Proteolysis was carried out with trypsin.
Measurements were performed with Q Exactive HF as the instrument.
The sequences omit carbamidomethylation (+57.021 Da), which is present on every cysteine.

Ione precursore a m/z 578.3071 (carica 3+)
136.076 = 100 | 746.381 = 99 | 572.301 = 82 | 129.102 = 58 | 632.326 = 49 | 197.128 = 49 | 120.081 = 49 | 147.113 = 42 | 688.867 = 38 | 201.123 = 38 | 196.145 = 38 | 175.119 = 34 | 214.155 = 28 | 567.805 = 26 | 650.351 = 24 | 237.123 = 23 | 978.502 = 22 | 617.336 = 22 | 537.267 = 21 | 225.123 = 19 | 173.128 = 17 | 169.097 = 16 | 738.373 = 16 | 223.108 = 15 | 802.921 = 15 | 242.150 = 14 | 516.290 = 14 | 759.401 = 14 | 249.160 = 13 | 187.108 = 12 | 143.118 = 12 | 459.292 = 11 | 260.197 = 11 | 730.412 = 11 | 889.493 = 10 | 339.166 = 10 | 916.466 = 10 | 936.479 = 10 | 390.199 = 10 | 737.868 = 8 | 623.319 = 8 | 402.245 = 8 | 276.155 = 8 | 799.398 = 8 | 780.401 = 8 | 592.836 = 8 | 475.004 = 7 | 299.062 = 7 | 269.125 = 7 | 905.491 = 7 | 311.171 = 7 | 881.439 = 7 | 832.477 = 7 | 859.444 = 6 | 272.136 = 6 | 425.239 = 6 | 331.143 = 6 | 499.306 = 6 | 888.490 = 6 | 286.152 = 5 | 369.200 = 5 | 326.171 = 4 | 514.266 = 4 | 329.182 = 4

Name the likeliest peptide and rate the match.
QLDIERPTYTNLNR [99%]

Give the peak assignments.
136.076 = imm Y | 746.381 = y12++ | 572.301 = prec-H2O+++ | 632.326 = y10++ | 688.867 = y11++ | 175.119 = y1 | 214.155 = a2 | 567.805 = y9++ | 978.502 = y8 | 617.336 = y5 | 225.123 = b2-NH3 | 738.373 = b6-NH3 | 802.921 = y13++ | 242.150 = b2 | 516.290 = y4 | 339.166 = b3-H2O | 936.479 = b8-NH3 | 737.868 = y12-NH3++ | 623.319 = y10-H2O++ | 402.245 = y3 | 780.401 = y6 | 272.136 = y2-NH3 | 286.152 = int(ER) | 369.200 = b6-H2O++ | 329.182 = a3

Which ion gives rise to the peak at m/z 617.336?
The signal at m/z 617.336 corresponds to y5, namely the last 5 residues (TNLNR), charge 1+.

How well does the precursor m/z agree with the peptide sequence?
Since the calculated m/z is 578.3041, the error works out to +5.2 ppm.